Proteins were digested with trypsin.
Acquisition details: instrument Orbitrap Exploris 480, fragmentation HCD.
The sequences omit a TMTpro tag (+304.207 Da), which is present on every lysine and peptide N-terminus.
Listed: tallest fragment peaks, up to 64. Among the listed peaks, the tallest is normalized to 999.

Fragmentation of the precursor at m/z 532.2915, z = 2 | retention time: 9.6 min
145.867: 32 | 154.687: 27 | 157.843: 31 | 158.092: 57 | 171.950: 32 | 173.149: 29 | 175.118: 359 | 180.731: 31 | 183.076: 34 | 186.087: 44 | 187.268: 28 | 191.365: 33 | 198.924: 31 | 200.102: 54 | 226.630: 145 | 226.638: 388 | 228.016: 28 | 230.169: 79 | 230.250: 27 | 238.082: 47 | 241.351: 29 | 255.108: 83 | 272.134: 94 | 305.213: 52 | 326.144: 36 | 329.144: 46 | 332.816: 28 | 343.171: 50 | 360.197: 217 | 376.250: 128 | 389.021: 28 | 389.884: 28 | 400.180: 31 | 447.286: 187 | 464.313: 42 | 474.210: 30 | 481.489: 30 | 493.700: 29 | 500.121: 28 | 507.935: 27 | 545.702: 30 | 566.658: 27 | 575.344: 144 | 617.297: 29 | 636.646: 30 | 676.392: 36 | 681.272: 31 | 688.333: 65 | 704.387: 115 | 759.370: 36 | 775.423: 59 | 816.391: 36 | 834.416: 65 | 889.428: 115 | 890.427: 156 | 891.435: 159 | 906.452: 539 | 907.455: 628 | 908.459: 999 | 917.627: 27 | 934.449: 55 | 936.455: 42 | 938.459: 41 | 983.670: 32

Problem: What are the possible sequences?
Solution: AAQEANR
How sure: very strong, 98%
Runners-up: -

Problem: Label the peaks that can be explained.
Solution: {"175.118": "y_1", "360.197": "y_3", "447.286": "b_2", "575.344": "b_3", "376.250": "b_1", "704.387": "b_4", "272.134": "y_2-NH3", "688.333": "y_6", "775.423": "b_5", "158.092": "y_1-NH3", "305.213": "whole tag", "343.171": "y_3-NH3", "329.144": "int. AQE", "676.392": "a_4", "400.180": "int. AQEA", "617.297": "y_5"}

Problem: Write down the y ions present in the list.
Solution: y1, y3, y5 and y6.

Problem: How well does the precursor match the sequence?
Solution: The mass error is -5.5 ppm, as the calculated m/z is 532.2944.

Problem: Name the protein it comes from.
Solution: CAP-Gly domain-containing linker protein 1 (Clip1, Q922J3), residues 1013 to 1019.